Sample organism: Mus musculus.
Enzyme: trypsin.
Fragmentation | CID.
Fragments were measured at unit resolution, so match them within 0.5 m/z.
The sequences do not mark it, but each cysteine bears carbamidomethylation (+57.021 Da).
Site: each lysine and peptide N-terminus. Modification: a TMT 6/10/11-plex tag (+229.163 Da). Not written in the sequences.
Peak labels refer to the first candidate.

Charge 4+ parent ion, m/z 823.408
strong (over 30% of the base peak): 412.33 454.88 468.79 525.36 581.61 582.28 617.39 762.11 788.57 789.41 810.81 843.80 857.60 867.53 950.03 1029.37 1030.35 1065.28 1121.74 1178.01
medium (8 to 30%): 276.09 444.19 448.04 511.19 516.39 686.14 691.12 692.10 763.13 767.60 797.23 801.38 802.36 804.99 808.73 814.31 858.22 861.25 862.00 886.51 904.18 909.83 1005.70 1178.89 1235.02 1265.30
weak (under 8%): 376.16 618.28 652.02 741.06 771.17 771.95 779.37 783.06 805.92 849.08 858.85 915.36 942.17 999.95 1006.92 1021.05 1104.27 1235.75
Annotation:
y2 276.09
y4 448.04
y7 691.12
y8 762.11
y9 861.25
y11 1104.27
y15^2 808.73
y16^2 857.60
y19^2 1029.37
y20^2 1065.28
y21^2 1121.74
y22^2 1178.01
y23^2 1235.02
y27^3 950.03
b2 444.19
b4 652.02
b6^2 412.33
b7^2 468.79
b8^2 525.36
b9^2 581.61
b10^2 617.39
b17^3 686.14
b19^3 767.60
b20^3 810.81
b21^2 1265.30
b21^3 843.80
b22^3 867.53
b23^3 886.51
b27^3 1005.70
y7+i 692.10
y8+i 763.13
Candidates, best first:
* VDAHGNILLAPMDVHNEMNEVAGSVGDTR	near certain
Elemental formula: C135[13C]4H225N40[15N]O47S2
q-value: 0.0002
From protein: Gamma-aminobutyric acid receptor subunit beta-3 (Gabrb3, P63080)
Location: 361-389
Neutral mass: 3289.603 Da
Order not shown by the fragments: V1-D2, A3-H4, G5-N6, P11-D13, H15-E17, S24-V25, G26-D27, T28-R29